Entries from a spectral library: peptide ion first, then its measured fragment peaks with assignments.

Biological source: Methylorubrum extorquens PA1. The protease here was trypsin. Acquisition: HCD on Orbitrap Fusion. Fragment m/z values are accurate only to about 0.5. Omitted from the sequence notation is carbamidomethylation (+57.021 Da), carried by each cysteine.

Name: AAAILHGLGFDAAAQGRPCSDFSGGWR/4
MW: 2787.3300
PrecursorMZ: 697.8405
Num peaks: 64
120.21 26 immonium F
143.13 41 b2+
157.11 18 y1-H2O+
360.20 19
394.07 17
453.47 22
462.74 33
466.25 18
475.16 18 y4+
476.35 21 b10++
500.11 19
519.61 21
528.03 18
534.50 39
548.62 21
553.44 18
562.41 17 y5+
566.69 41
584.76 19 y10++
597.70 17
624.59 23
626.46 19
627.40 23
650.34 22
674.43 19
681.15 16
687.08 28
691.54 77 y12++
692.86 41
703.09 17
729.34 20
739.77 17
746.02 21
747.22 42
751.62 51
755.80 51 y13++
760.57 38
762.51 22
781.76 19
783.99 24 y22+++
791.03 100 y14++
791.80 65
792.53 20
804.47 27 b9+
805.42 17 b9+ 13C
806.85 17
818.40 27
821.69 17 y23+++
826.72 60 y15++
827.39 27
832.98 67
859.34 56 b18++ or y24+++
860.30 28
862.09 20 y16++
883.20 33 y25+++
889.79 28
907.72 19
911.72 17
946.98 17
947.77 24
997.80 33
1005.52 17
1021.68 17 y19++
1107.39 25
Reliability: 0.99

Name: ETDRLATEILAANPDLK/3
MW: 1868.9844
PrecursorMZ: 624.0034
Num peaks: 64
129.15 20 y1-H2O+
157.11 43
158.95 16
185.18 47
187.08 20
201.36 22
213.07 17
226.18 17
242.16 31 y2-H2O+
243.37 17
293.92 25 y5++
296.91 20
312.18 17
314.47 28
328.32 16
341.22 18
345.29 16
357.77 27
375.95 21
385.05 16
401.17 36
402.14 42
446.09 15
449.99 19
472.28 44 y4+
479.86 16
490.48 16
503.82 25
505.43 22
515.31 41 b9++
559.35 23
560.23 15
584.72 15
586.32 20 y5+
590.14 21
592.99 29 y11++
612.34 16
657.40 58 y6+
658.43 22
728.44 100 y7+
729.56 24 y7+ 13C
730.33 16
732.76 20
741.42 22
760.04 24
772.83 16
774.51 21
775.67 35
787.83 23
790.74 17
791.53 17
793.99 17
841.56 46 y8+
843.80 17
872.74 22
873.66 29
874.53 23
879.15 20
898.45 17 b8-H2O+
916.47 85 b8+
917.70 25
1029.54 88 b9+
1030.52 17 b9+ 13C
1062.72 20
Reliability: 0.99

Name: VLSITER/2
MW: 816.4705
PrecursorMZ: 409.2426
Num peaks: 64
115.12 3
130.18 9
131.19 3
143.21 10
144.21 3
147.12 3
157.12 19 y1-H2O+
158.04 4
159.04 2
173.14 8
175.09 25 y1+
183.18 2
185.14 85 a2+
186.10 10
201.24 5
203.17 5
204.08 2
213.19 24 b2+
230.95 3
243.33 2
256.17 3
281.92 2
284.11 3
286.09 2
287.17 3 y2-NH3+
299.26 4
300.12 5 b3+
302.14 2
312.35 3
313.13 3
342.23 4
343.21 2
350.60 2
371.23 3
374.02 3
377.29 6
388.16 5 y3-NH3+
405.18 14 y3+
406.23 3 y3+ 13C
416.43 3
446.33 3
448.30 2
453.41 2
474.26 3
490.44 4
516.41 6
517.30 4
518.44 9 y4+
557.34 3
561.35 8
562.39 3
570.52 3
588.29 5 y5-NH3+
605.36 100 y5+
606.41 27 y5+ 13C
615.41 12 a6+
616.40 4
632.55 14
633.36 5
646.50 3
687.13 3
716.51 3
718.48 12 y6+
719.50 5 y6+ 13C
Reliability: 0.99